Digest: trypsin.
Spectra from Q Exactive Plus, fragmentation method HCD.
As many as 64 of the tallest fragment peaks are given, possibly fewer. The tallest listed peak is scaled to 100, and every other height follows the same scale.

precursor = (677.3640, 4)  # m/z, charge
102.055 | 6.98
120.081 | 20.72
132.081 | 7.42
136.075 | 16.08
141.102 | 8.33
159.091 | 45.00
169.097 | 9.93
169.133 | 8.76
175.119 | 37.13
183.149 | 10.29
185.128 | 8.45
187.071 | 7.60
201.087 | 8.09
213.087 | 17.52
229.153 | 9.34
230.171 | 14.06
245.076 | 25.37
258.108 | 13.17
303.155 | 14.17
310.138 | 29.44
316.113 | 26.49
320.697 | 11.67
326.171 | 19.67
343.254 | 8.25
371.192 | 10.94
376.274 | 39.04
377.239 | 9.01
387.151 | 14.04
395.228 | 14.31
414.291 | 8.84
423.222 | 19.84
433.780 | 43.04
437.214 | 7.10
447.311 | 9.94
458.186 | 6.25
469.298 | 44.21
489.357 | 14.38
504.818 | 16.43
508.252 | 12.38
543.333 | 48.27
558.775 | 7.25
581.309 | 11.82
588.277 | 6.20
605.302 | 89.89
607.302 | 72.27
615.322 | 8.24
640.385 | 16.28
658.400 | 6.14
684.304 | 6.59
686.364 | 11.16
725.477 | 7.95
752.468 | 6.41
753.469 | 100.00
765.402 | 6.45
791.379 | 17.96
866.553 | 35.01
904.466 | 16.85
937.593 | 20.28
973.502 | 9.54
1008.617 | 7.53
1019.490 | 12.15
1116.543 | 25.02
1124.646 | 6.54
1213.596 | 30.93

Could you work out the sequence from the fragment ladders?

The uncharged mass of the precursor at m/z 677.3640 (4+) is 2705.427 Da.

Take water plus a proton (19.018) as the start and read the y series from the C-terminus:
y1 175.119: +156.101 = R
y3 437.214: +262.095 = possibly D + F, or M + M
y4 508.252: +71.038 = A
y5 605.302: +97.050 = P
y6 791.379: +186.077 = W
y7 904.466: +113.087 = L/I
y8 1019.490: +115.024 = D
y9 1116.543: +97.053 = P
y10 1213.596: +97.053 = P
Step from the final y ion to the whole peptide (MH+): 1492.84 = an unresolved gap

The b series goes from the N-terminus, and its starting value is a proton (1.007):
b1 343.254: +342.247 = L/I with the terminal +229.16
b2 414.291: +71.037 = A
b3 543.333: +129.042 = E
b4 640.385: +97.052 = P
b5 753.469: +113.084 = L/I
b6 866.553: +113.084 = L/I
b7 937.593: +71.040 = A
b8 1008.617: +71.024 = A

The complement of y 1213.596 lies 485.23 from b 1008.617: an unresolved gap

Sequence with mass gaps: [TMT6plex]-LAEPLLAA(485.23 Da)PPDLWPA(262.095 Da)R. Read L as L or I.

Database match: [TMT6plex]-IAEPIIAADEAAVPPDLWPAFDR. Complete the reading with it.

485.23: DEAAV, 485.212 by calculation
262.095: FD, 262.095 by calculation
Total: 2705.427 Da calculated, 2705.427 Da from the precursor.

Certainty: high
Peak annotations:
ion	m/z
y1	175.119
y3	437.214
y4	508.252
y5	605.302
y5++	303.155
y6	791.379
y7	904.466
y8	1019.490
y9	1116.543
y9++	558.775
y10	1213.596
y10++	607.302
b1	343.254
b2	414.291
b3	543.333
b4	640.385
b5	753.469
b6	866.553
b7	937.593
b8	1008.617
y5-NH3	588.277
a5	725.477
internal-PA-CO	141.102
internal-PA	169.097
internal-IA	185.128
internal-AD	187.071
internal-AE	201.087
internal-PD	213.087
internal-DE	245.076
internal-AAD	258.108
internal-PPD	310.138
internal-ADE	316.113
internal-PDL	326.171
internal-IAAD	371.192
internal-AADE	387.151
internal-PPDL	423.222
Imm-E	102.055
Imm-F	120.081
Imm-W	159.091
whole tag	230.171